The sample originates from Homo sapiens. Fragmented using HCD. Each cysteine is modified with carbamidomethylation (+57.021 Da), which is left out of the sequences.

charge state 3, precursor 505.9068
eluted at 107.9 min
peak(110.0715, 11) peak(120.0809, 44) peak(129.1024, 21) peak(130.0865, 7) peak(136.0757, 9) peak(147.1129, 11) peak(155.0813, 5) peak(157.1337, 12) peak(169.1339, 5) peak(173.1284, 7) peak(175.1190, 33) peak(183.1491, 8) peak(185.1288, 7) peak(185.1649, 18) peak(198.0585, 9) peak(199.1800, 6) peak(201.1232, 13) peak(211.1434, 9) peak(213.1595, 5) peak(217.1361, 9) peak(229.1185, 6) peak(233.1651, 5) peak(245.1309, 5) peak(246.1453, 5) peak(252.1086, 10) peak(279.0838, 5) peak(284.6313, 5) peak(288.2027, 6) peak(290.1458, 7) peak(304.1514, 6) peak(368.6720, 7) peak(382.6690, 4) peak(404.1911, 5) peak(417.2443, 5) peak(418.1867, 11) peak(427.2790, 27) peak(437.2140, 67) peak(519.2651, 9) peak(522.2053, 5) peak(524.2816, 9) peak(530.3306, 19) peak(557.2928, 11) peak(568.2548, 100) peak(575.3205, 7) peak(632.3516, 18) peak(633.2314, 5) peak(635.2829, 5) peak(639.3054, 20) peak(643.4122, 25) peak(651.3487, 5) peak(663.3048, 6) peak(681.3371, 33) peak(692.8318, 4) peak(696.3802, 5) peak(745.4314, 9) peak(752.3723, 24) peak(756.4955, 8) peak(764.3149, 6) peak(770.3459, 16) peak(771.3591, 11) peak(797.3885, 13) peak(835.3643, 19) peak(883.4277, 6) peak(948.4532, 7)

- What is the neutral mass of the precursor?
  Result 1514.699 Da; calc: (m/z − 1.00728) × 3.

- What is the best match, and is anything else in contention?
  MM[Oxidation]KDLEALMFDR [0.85] or M[Oxidation]MKDLEALMFDR [0.15]

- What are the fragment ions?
  - imm(F), 120.0809
- internal AL-CO, 157.1337
- y1, 175.1190
- internal AL, 185.1288
- internal DL-CO, 201.1232
- internal LM-CO, 217.1361
- internal DL, 229.1185
- internal LM, 245.1309
- b2, 279.0838
- y4^2+, 284.6313
- y2, 290.1458
- b6^2+, 382.6690
- b7^2+, 418.1867
- y3, 437.2140
- b4, 522.2053
- y4, 568.2548
- b5, 635.2829
- y5, 681.3371
- y11^2+, 692.8318
- y6, 752.3723
- b7, 835.3643
- b8, 948.4532

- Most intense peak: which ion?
  The peak at m/z 568.2548 belongs to y4, i.e. the last 4 residues (MFDR), charge 1+.

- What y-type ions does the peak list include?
  y1, y2, y3, y4, y5, y6 and y11.

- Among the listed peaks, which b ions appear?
  b2, b4, b5, b6, b7 and b8.

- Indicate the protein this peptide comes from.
  Phosphoglucomutase-1 (PGM1, P36871), residues 441 to 452.